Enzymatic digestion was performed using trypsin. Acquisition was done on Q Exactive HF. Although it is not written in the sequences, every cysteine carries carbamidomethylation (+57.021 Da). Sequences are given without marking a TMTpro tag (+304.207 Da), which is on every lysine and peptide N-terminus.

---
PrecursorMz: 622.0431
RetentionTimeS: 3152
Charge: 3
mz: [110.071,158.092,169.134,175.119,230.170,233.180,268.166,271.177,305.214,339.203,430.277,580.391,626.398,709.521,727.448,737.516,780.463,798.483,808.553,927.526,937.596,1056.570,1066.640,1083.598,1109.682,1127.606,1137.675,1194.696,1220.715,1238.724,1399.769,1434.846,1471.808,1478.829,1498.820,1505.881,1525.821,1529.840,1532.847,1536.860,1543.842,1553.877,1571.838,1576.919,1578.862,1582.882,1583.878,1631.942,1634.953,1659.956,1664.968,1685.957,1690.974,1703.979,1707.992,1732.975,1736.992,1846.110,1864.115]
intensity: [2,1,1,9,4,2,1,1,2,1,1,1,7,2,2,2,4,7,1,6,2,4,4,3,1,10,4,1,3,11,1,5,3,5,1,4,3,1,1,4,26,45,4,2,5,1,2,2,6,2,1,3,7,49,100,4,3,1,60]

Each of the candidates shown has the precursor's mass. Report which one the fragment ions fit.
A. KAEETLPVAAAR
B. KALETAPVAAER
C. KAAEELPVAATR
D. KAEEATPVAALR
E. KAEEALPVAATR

The peptide is KAEEATPVAALR (D). b and y ions with a match: 9 for A, 5 for B, 7 for C, 17 for D and 11 for E.

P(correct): 99%
Fragment assignments: 158.092 y(1)-NH3+, 175.119 y(1)+, 268.166 int. PVA, 271.177 y(2)-NH3+, 305.214 cleaved tag, 339.203 int. PVAA, 430.277 y(4)+, 626.398 y(6)+, 709.521 a(1)+, 727.448 y(7)+, 737.516 b(1)+, 798.483 y(8)+, 808.553 b(2)+, 927.526 y(9)+, 937.596 b(3)+, 1056.570 y(10)+, 1066.640 b(4)+, 1109.682 a(5)+, 1127.606 y(11)+, 1137.675 b(5)+, 1220.715 b(6)-H2O+, 1238.724 b(6)+, 1434.846 b(8)+, 1505.881 b(9)+, 1576.919 b(10)+, 1864.115 parent+